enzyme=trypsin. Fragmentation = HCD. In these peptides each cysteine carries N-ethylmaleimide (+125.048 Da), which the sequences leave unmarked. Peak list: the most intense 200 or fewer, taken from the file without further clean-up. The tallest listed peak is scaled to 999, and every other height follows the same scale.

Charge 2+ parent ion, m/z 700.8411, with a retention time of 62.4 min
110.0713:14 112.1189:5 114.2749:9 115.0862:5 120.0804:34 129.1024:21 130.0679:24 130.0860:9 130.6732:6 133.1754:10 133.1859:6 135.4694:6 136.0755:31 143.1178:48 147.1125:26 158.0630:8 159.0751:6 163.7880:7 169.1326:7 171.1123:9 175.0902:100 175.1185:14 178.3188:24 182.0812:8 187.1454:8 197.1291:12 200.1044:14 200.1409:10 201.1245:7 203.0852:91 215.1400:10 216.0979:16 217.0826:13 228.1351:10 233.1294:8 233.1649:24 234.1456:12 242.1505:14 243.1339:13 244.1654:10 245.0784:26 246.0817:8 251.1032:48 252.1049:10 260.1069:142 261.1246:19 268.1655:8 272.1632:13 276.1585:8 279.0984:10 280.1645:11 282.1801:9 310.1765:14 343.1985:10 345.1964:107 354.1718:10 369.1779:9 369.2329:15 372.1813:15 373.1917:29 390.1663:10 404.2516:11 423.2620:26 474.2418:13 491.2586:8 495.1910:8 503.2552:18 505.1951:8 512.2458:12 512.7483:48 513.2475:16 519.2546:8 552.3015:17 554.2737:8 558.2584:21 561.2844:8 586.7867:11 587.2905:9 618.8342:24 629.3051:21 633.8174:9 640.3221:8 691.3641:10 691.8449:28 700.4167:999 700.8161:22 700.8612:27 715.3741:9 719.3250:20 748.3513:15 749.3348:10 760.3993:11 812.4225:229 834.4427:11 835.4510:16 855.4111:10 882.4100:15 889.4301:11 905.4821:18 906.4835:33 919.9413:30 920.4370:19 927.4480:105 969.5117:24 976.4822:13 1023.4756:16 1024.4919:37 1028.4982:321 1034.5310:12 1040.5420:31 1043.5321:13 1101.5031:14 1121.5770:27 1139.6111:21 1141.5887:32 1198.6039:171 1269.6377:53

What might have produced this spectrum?
MAGITDPYELYK
Probability: 0.99

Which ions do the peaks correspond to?
y1-H2O 129.1024, y1-NH3 130.0860, immonium Y 136.0755, internal GI-CO 143.1178, y1 147.1125, internal GI 171.1123, a2 175.0902, internal IT-CO 187.1454, internal IT-H2O 197.1291, b2 203.0852, internal IT 215.1400, internal TD 217.0826, internal PY-CO 233.1294, internal AGI 242.1505, internal EL 243.1339, b3 260.1069, internal PY 261.1246, internal GIT 272.1632, y2 310.1765, internal AGIT 343.1985, a4 345.1964, b4 373.1917, internal PYE 390.1663, y3 423.2620, b5 474.2418, internal PYEL 503.2552, internal DPYE 505.1951, y4 552.3015, p-H2O++ 691.8449, y5 715.3741, y6 812.4225, y7 927.4480, y8 1028.4982, y9 1141.5887, y10 1198.6039, y11 1269.6377